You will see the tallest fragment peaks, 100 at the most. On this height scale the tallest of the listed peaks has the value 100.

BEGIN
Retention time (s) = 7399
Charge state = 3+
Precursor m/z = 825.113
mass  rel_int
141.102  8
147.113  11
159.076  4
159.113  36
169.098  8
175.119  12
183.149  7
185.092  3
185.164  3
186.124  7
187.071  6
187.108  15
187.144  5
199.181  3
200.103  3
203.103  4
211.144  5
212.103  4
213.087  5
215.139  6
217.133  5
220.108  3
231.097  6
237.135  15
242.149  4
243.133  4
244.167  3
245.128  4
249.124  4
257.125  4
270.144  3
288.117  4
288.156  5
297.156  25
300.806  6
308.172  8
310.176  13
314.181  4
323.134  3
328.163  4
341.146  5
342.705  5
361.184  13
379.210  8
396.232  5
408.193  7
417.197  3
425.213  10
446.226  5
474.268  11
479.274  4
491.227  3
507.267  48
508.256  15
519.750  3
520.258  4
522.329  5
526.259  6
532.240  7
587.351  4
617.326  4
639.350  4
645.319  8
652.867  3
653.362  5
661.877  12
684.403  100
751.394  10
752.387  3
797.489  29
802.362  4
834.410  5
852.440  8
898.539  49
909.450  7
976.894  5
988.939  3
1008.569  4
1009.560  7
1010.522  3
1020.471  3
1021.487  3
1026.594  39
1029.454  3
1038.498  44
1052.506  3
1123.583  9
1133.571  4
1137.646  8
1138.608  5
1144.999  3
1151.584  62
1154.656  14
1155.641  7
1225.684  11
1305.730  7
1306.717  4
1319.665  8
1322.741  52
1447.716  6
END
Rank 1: VHAAQPFTGELPAQQTLPILGER, probability 0.99
Chemical formula: C111H177N31O33
Theoretical neutral mass: 2472.3125 Da
Matched intensity: 74%
Measured neutral mass: 2472.317 Da
Assignments: 141.10 is int(PA-CO), 159.08 is int(TG), 169.10 is int(PA), 175.12 is y1, 183.15 is int(LP-CO), 187.07 is int(GE), 187.14 is int(TL-CO), 200.10 is int(AQ), 211.14 is int(LP), 215.14 is int(TL), 237.14 is b2, 243.13 is int(EL), 245.13 is b5-H2O++, 249.12 is int(FT), 257.13 is int(QQ), 288.12 is int(TGE), 297.16 is int(AQP), 308.17 is b3, 328.16 is int(AQQ), 342.71 is y6++, 361.18 is y3, 379.21 is b4, 425.21 is int(PAQQ), 446.23 is b9-H2O++, 474.27 is y4, 479.27 is a5, 507.27 is b5, 519.75 is b10++, 526.26 is int(PAQQT), 532.24 is int(PFTGE), 587.35 is y5, 639.35 is int(PAQQTL), 652.87 is y12-H2O++, 653.36 is y12-NH3++, 661.88 is y12++, 684.40 is y6, 751.39 is b7, 797.49 is y7, 852.44 is b8, 898.54 is y8, 909.45 is b9, 1009.56 is y9-NH3, 1021.49 is b10-NH3, 1026.59 is y9, 1038.50 is b10, 1123.58 is a11, 1133.57 is b11-H2O, 1151.58 is b11, 1154.66 is y10, 1225.68 is y11, 1305.73 is y12-NH3, 1319.67 is b13, 1322.74 is y12, 1447.72 is b14

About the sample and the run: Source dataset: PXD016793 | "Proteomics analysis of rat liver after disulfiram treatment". Sample origin: Rattus norvegicus. Conditions of this sample: strain: Sprague-Dawley; material: liver; treatment: disulfiram; dose: 100 mg/kg body weight; medium: standard diet; time: 12 weeks. Proteolysis was carried out with trypsin. The instrument in this experiment was Q Exactive; ions were fragmented by HCD.